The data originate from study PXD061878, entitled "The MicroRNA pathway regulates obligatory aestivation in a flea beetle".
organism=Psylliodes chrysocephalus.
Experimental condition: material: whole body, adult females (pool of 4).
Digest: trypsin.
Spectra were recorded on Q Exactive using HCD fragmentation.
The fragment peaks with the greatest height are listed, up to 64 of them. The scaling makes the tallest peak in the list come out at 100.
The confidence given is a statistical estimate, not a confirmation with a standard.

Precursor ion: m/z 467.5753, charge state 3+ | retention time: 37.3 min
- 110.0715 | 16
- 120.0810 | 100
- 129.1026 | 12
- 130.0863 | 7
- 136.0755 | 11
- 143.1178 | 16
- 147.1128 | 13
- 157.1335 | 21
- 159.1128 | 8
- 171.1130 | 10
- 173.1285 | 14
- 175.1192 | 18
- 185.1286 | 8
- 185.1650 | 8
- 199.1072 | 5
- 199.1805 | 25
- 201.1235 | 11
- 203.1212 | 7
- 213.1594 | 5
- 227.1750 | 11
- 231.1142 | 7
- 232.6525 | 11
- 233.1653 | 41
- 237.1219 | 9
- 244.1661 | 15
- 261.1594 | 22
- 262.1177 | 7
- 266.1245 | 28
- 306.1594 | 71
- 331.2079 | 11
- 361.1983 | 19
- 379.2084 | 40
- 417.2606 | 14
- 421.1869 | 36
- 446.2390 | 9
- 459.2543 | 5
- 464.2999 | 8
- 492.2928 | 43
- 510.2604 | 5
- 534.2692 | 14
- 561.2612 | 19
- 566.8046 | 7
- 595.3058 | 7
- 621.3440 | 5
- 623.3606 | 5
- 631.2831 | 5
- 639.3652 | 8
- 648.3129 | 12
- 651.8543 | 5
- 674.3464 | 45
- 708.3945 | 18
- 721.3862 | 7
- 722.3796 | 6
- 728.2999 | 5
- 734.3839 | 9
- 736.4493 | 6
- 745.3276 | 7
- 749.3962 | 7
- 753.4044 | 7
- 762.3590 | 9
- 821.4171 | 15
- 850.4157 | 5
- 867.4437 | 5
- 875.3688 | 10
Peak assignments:
mz,ion
175.1192,y(1)
306.1594,y(2)
421.1869,y(3)
534.2692,y(4)
648.3129,y(5)
762.3590,y(6)
266.1245,b(2)
379.2084,b(3)
492.2928,b(4)
639.3652,b(5)
753.4044,b(6)
867.4437,b(7)
631.2831,y(5)-NH3
745.3276,y(6)-NH3
361.1983,b(3)-H2O
850.4157,b(7)-NH3
464.2999,a(4)
199.1805,LI-CO internal
227.1750,LI internal
233.1653,IF-CO internal
261.1594,IF internal
262.1177,FN internal
110.0715,imm(H)
120.0810,imm(F)
What it could be:
* HQLIFNNLDMR - 99%
Mods: none | Molecular formula: C61H97N19O17S | Cleavages seen: 9 of 10 | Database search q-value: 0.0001 | Protein match: non-specific serine/threonine protein kinase (PSYICH_LOCUS4557, A0A9P0CR31) | Observed mass: 1399.704 Da | Residues whose order the peaks leave open: H1-Q2